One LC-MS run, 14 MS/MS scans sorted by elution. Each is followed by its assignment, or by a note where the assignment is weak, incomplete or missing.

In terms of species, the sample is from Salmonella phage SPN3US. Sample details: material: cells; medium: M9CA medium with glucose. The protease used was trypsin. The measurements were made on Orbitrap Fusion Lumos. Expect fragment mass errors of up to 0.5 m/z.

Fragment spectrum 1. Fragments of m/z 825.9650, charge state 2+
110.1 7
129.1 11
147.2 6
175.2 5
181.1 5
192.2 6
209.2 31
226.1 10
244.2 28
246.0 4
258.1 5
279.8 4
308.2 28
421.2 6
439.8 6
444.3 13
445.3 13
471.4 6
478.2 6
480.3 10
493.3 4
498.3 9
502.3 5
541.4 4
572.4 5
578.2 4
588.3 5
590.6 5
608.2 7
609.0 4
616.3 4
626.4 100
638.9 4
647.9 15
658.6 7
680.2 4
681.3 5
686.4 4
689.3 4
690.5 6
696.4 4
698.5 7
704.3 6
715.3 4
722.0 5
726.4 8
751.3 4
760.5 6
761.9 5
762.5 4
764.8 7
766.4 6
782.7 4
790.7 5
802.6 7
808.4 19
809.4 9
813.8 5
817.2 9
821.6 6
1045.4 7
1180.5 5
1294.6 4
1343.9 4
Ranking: {"AHVIK[+57.0215]SHHNVGGLPK": "70%"}
Annotated peaks: 147.2 y1 | 244.2 y2 | 471.4 y5 | 821.6 y8 | 1343.9 y12 | 722.0 y13(2+) | 790.7 y14(2+) | 209.2 b2 | 308.2 b3 | 421.2 b4 | 1180.5 b10 | 1294.6 b12 | 647.9 b12(2+) | 129.1 y1-H2O | 226.1 y2-H2O | 588.3 b5-H2O | 181.1 a2 | 802.6 a7 | 817.2 prec-H2O(2+) | 110.1 imm. H

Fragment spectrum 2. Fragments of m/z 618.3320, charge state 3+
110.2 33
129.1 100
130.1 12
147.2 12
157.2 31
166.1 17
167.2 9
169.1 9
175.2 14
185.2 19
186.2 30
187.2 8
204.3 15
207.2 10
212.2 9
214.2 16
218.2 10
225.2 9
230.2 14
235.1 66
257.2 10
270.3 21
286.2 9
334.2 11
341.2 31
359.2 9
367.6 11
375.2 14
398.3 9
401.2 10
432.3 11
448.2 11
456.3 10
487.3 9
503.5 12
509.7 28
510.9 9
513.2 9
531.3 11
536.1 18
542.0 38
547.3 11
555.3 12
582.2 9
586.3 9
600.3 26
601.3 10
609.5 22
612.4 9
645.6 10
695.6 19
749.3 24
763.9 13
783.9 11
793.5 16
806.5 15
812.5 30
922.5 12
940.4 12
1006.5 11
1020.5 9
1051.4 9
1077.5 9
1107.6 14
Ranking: {"TKPHVNVGTIGHVDH[+57.0215]GK": "35%", "TKPHVNVGTIGH[+57.0215]VDHGK": "30%", "TKPHVNVGTIGHVD[+57.0215]HGK": "5%"}
Localization is not certain.
Annotated peaks (top candidate): 147.2 y1 | 204.3 y2 | 398.3 y3 | 513.2 y4 | 612.4 y5 | 749.3 y6 | 375.2 y6(2+) | 806.5 y7 | 1020.5 y9 | 341.2 y9(3+) | 1077.5 y10 | 695.6 y13(2+) | 763.9 y14(2+) | 812.5 y15(2+) | 542.0 y15(3+) | 230.2 b2 | 129.1 y1-H2O | 186.2 y2-H2O | 212.2 b2-H2O | 110.2 imm. H

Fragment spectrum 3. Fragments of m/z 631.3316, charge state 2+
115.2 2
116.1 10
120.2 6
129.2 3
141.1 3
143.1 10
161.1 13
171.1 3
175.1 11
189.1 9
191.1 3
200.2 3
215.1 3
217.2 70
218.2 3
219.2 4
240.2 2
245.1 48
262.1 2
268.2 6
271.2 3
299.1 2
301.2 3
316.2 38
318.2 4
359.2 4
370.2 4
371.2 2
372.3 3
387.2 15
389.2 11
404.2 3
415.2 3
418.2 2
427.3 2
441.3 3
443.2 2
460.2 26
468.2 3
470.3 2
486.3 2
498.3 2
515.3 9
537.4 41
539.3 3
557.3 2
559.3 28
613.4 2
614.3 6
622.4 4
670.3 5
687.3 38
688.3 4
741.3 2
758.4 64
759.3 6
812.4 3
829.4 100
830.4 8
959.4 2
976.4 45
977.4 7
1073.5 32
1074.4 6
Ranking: {"STPFAAQVAAE[+14.0157]R": "90%"}
Annotated peaks: 175.1 y1 | 318.2 y2 | 389.2 y3 | 460.2 y4 | 559.3 y5 | 687.3 y6 | 758.4 y7 | 829.4 y8 | 976.4 y9 | 1073.5 y10 | 537.4 y10(2+) | 189.1 b2 | 301.2 y2-NH3 | 443.2 y4-NH3 | 670.3 y6-NH3 | 741.3 y7-NH3 | 812.4 y8-NH3 | 959.4 y9-NH3 | 171.1 b2-H2O | 268.2 b3-H2O | 486.3 b5-H2O | 557.3 b6-H2O | 161.1 a2 | 622.4 prec-H2O(2+) | 120.2 imm. F | 688.3 y6 iso1 | 759.3 y7 iso1 | 830.4 y8 iso1 | 977.4 y9 iso1 | 1074.4 y10 iso1

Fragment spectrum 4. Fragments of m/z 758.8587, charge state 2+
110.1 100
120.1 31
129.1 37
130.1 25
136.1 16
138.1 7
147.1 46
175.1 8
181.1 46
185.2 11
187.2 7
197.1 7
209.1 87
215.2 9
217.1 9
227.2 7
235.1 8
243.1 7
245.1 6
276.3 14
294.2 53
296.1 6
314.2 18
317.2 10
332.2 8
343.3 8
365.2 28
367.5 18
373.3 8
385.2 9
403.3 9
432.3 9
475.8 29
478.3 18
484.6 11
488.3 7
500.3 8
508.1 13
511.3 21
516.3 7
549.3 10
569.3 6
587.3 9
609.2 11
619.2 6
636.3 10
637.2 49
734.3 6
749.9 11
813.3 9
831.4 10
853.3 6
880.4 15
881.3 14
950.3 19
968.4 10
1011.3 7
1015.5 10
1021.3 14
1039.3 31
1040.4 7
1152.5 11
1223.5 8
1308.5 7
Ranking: {"HASD[-18.0106]DEPFSALAFK": "55%", "HASDD[-18.0106]EPFSALAFK": "30%"}
Localization is not certain.
Annotated peaks (top candidate): 147.1 y1 | 294.2 y2 | 365.2 y3 | 478.3 y4 | 549.3 y5 | 636.3 y6 | 880.4 y8 | 1308.5 y12 | 209.1 b2 | 296.1 b3 | 508.1 b5 | 637.2 b6 | 734.3 b7 | 968.4 b9 | 1039.3 b10 | 1152.5 b11 | 1223.5 b12 | 129.1 y1-H2O | 619.2 b6-H2O | 950.3 b9-H2O | 1021.3 b10-H2O | 181.1 a2 | 609.2 a6 | 853.3 a8 | 1011.3 a10 | 749.9 prec-H2O(2+) | 120.1 imm. F | 1040.4 b10 iso1

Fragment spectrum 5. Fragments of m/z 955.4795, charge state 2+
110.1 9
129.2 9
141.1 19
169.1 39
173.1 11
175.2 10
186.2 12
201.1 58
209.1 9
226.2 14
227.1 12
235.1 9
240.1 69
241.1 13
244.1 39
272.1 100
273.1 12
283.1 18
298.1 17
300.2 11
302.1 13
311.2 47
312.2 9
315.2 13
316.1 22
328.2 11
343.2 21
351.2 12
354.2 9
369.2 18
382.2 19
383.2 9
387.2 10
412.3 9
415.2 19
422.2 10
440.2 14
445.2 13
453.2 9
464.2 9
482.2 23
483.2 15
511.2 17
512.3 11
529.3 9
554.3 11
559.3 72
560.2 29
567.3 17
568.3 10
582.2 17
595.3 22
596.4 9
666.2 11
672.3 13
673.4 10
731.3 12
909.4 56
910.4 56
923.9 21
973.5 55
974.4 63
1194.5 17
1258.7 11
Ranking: {"AEAAPAAAGGGIPGM[+15.9949]LPW[+31.9898]PK": "90%"}
Annotated peaks: 559.3 y4 | 672.3 y5 | 973.5 y8 | 201.1 b2 | 272.1 b3 | 343.2 b4 | 440.2 b5 | 511.2 b6 | 582.2 b7 | 129.2 y1-H2O | 226.2 y2-H2O | 422.2 b5-H2O | 173.1 a2 | 315.2 a4 | 412.3 a5 | 554.3 a7 | 244.1 y2 or a3 | 560.2 y4 iso1

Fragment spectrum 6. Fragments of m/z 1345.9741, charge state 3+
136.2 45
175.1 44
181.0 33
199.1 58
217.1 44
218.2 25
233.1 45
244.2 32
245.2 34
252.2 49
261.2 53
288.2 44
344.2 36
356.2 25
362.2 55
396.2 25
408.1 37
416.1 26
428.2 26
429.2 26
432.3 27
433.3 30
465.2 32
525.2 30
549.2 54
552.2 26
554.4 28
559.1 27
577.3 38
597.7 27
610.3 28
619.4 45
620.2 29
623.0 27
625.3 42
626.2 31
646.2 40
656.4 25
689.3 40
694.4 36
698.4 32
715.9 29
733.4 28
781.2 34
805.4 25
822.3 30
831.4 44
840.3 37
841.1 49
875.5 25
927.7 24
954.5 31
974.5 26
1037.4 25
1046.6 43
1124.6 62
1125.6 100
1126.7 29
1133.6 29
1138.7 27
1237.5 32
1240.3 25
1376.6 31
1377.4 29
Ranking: {"YPTAGSSSASEAQPFYVNSPYGITLAHNGNLTN[+0.9840]AHELR": "45%", "YPTAGSSSASEAQPFYVNSPYGITLAHN[+0.9840]GNLTNAHELR": "40%"}
Localization is not certain.
Annotated peaks (top candidate): 175.1 y1 | 288.2 y2 | 554.4 y4 | 625.3 y5 | 841.1 y7 | 954.5 y8 | 1125.6 y10 | 1376.6 y12 | 831.4 y15(2+) | 1046.6 y19(2+) | 698.4 y19(3+) | 261.2 b2 | 362.2 b3 | 433.3 b4 | 577.3 b6 | 822.3 b9 | 1237.5 b13 | 344.2 b3-H2O | 559.1 b6-H2O | 733.4 b8-H2O | 233.1 a2 | 136.2 imm. Y | 1126.7 y10 iso1

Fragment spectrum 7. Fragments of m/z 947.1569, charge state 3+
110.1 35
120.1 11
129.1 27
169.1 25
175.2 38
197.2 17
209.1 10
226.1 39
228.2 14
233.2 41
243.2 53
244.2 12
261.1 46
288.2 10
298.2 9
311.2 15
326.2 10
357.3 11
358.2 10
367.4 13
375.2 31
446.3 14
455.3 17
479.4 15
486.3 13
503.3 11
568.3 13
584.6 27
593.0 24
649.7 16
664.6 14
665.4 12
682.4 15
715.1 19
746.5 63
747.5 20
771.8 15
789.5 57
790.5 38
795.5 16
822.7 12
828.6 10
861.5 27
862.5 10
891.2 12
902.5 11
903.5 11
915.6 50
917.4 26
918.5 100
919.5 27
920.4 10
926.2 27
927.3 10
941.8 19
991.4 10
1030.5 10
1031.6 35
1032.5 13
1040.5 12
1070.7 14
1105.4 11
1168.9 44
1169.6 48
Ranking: {"M[+15.9949]LNKPVEELNIITC[+57.0215]HLGN[+0.9840]GGSVSAIR": "95%"}
Annotated peaks: 175.2 y1 | 288.2 y2 | 446.3 y4 | 746.5 y8 | 861.5 y9 | 918.5 y10 | 1031.6 y11 | 771.8 y15(2+) | 1168.9 y22(2+) | 261.1 b2 | 375.2 b3 | 503.3 b4 | 479.4 b8(2+) | 593.0 b10(2+) | 649.7 b11(2+) | 486.3 b4-NH3 | 120.1 a1 | 233.2 a2 | 243.2 b2-H2O or b4-H2O(2+) | 828.6 y16(2+) or b7 | 110.1 imm. H | 747.5 y8 iso1 | 862.5 y9 iso1 | 919.5 y10 iso1 | 1032.5 y11 iso1

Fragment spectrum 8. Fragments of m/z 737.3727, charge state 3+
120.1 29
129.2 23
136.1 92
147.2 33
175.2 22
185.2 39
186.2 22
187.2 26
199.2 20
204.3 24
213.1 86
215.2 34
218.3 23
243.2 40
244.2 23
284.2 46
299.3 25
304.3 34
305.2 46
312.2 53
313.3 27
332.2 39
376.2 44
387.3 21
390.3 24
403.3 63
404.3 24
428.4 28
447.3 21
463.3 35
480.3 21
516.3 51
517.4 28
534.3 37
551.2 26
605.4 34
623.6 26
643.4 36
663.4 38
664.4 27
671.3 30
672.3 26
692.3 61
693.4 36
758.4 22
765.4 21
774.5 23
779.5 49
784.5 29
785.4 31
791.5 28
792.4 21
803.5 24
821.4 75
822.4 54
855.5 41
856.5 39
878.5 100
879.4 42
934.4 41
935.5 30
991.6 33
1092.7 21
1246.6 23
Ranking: {"W[+31.9898]LAQGTIYPDVIESAASATGK": "85%"}
Annotated peaks: 147.2 y1 | 204.3 y2 | 305.2 y3 | 376.2 y4 | 463.3 y5 | 534.3 y6 | 605.4 y7 | 692.3 y8 | 821.4 y9 | 934.4 y10 | 623.6 y13(2+) | 332.2 b2 | 403.3 b3 | 129.2 y1-H2O | 187.2 y2-NH3 | 671.3 b6-H2O | 784.5 b7-H2O | 304.3 a2 | 136.1 imm. Y | 404.3 b3 iso1 | 693.4 y8 iso1 | 935.5 y10 iso1

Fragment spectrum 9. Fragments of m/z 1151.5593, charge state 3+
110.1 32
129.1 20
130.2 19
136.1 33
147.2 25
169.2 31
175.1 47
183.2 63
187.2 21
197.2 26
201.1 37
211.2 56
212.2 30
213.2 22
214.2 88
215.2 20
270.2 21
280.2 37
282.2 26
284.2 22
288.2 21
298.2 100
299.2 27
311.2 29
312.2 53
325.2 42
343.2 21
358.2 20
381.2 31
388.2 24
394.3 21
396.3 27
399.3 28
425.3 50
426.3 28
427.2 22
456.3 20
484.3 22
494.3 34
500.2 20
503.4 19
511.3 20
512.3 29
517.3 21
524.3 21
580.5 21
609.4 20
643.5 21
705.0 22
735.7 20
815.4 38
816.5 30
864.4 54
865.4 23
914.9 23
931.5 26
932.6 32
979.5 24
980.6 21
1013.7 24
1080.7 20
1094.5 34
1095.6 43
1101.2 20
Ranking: {"VNPLSPVDLVIDHSVTVDHFGDDDAFEENVR as its M+2 isotope": "85%", "VN[+0.9840]PLSPVDLVIDHSVTVDHFGDDDAFEENVR as its M+1 isotope": "5%"}
Either deamidation, or the instrument picked a heavier isotope.
Annotated peaks (top candidate): 175.1 y1 | 388.2 y3 | 517.3 y4 | 864.4 y7 | 979.5 y8 | 1094.5 y9 | 214.2 b2 | 311.2 b3 | 511.3 b5 | 500.2 y4-NH3 | 197.2 b2-NH3 | 396.3 a4 | 110.1 imm. H | 865.4 y7 iso1

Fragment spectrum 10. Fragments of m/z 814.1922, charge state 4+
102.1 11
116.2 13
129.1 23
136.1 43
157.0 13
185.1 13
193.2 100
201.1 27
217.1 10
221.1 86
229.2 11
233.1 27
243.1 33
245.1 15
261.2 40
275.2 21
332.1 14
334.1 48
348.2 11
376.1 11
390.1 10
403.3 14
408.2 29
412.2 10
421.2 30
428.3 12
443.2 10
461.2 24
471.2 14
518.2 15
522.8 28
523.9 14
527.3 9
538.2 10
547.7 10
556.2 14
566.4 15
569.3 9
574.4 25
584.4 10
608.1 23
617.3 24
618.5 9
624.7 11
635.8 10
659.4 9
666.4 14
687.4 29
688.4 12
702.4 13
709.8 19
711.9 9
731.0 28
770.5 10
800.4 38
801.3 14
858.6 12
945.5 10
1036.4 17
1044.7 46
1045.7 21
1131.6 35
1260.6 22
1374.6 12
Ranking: {"GYLSPYFINKPE[+14.0157]TGAVELESPFILLADKK": "65%", "GYLSPYFINKPETGAVE[+14.0157]LESPFILLADKK": "15%"}
Localization is not certain.
Annotated peaks (top candidate): 275.2 y2 | 390.1 y3 | 461.2 y4 | 574.4 y5 | 687.4 y6 | 800.4 y7 | 1044.7 y9 | 522.8 y9(2+) | 1131.6 y10 | 566.4 y10(2+) | 1260.6 y11 | 1036.4 y19(2+) | 858.6 y23(3+) | 221.1 b2 | 334.1 b3 | 421.2 b4 | 518.2 b5 | 443.2 y4-H2O | 193.2 a2 | 136.1 imm. Y | 688.4 y6 iso1 | 801.3 y7 iso1 | 1045.7 y9 iso1

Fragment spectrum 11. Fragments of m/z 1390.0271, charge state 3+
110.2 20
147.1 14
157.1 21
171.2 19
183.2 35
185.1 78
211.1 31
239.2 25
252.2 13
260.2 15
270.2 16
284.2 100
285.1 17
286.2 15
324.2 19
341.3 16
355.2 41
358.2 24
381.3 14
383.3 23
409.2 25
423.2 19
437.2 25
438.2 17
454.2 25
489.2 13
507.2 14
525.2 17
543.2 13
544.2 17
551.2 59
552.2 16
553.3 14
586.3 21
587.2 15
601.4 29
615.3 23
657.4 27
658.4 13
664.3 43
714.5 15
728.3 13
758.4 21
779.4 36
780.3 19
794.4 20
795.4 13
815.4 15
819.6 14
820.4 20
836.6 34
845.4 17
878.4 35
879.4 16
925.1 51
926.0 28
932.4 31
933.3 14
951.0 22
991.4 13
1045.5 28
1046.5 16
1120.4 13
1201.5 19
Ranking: {"LAVVSTANQDSPLM[+15.9949]GEAISGASGFPILGLDVW[+31.9898]EHAYYLK": "35%"}
Annotated peaks: 147.1 y1 | 260.2 y2 | 423.2 y3 | 586.3 y4 | 657.4 y5 | 794.4 y6 | 925.1 y15(2+) | 185.1 b2 | 284.2 b3 | 383.3 b4 | 951.0 b19(2+) | 157.1 a2 | 110.2 imm. H | 658.4 y5 iso1

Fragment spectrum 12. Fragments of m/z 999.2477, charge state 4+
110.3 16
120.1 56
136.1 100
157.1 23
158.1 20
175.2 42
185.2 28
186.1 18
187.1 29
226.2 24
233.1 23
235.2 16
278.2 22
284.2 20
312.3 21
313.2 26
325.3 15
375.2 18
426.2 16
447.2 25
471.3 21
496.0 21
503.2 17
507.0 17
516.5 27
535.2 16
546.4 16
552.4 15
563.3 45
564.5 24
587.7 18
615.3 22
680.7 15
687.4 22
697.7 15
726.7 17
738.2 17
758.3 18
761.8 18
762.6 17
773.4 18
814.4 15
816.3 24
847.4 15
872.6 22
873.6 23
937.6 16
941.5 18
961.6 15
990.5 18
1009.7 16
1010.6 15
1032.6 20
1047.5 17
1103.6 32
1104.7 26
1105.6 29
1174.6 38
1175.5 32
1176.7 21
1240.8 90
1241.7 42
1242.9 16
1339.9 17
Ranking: {"AIQLHPLVC[+57.0215]AAYNADFDGDQM[+15.9949]AVHVPLTLEAQLEAR as its M+1 isotope": "85%"}
Annotated peaks: 175.2 y1 | 375.2 y3 | 687.4 y6 | 816.3 y7 | 1240.8 y11 | 1339.9 y12 | 961.6 y17(2+) | 1047.5 y19(2+) | 185.2 b2 | 313.2 b3 | 426.2 b4 | 563.3 b5 | 773.4 b7 | 872.6 b8 | 1032.6 b9 | 1103.6 b10 | 552.4 b10(2+) | 1174.6 b11 | 587.7 b11(2+) | 726.7 b13(2+) | 157.1 a2 or y1-H2O | 120.1 imm. F | 136.1 imm. Y | 1104.7 b10 iso1 | 1175.5 b11 iso1 | 1241.7 y11 iso1

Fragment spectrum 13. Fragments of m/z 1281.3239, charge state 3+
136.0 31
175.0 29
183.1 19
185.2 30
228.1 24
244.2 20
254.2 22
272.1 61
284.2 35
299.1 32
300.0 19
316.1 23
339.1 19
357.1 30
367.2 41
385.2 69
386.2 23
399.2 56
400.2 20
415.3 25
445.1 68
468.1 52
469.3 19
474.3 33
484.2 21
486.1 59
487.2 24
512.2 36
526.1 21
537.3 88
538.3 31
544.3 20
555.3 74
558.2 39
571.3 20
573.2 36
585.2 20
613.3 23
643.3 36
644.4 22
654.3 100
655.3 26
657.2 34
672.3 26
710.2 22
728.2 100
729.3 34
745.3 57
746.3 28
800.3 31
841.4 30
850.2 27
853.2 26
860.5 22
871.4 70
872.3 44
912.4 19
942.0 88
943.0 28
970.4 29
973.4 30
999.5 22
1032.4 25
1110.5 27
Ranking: {"[+26.0157]-TGSITSVQAVYVPADDLTDPSPATTFAHLDATVVLSR": "90%"}
Annotated peaks: 175.0 y1 | 474.3 y4 | 745.3 y7 | 860.5 y8 | 973.4 y9 | 1110.5 y10 | 942.0 y18(2+) | 999.5 y19(2+) | 272.1 b3 | 385.2 b4 | 486.1 b5 | 672.3 b7 | 800.3 b8 | 871.4 b9 | 970.4 b10 | 468.1 b5-H2O | 573.2 b6 or y5 | 136.0 imm. Y | 386.2 b4 iso1 | 469.3 b5-H2O iso1 | 487.2 b5 iso1 | 746.3 y7 iso1 | 872.3 b9 iso1

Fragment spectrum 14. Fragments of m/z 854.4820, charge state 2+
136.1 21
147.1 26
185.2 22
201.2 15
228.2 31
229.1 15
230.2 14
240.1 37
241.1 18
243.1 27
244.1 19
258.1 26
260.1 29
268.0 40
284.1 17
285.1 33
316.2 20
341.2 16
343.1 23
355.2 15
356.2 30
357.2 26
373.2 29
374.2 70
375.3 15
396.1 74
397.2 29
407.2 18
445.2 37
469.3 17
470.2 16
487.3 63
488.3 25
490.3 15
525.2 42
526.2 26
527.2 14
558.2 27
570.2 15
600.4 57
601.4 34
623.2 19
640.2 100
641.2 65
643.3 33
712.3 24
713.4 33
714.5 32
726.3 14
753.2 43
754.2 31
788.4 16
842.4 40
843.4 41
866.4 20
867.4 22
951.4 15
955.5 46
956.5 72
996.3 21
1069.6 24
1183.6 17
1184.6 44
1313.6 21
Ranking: {"[-18.0106]-EGVQEDILEILLNLK": "75%"}
Annotated peaks: 147.1 y1 | 260.1 y2 | 374.2 y3 | 487.3 y4 | 600.4 y5 | 713.4 y6 | 842.4 y7 | 955.5 y8 | 1183.6 y10 | 268.0 b3 | 396.1 b4 | 525.2 b5 | 640.2 b6 | 753.2 b7 | 866.4 b8 | 243.1 y2-NH3 | 356.2 y3-H2O | 469.3 y4-H2O | 623.2 b6-NH3 | 240.1 a3 | 375.3 y3 iso1 | 488.3 y4 iso1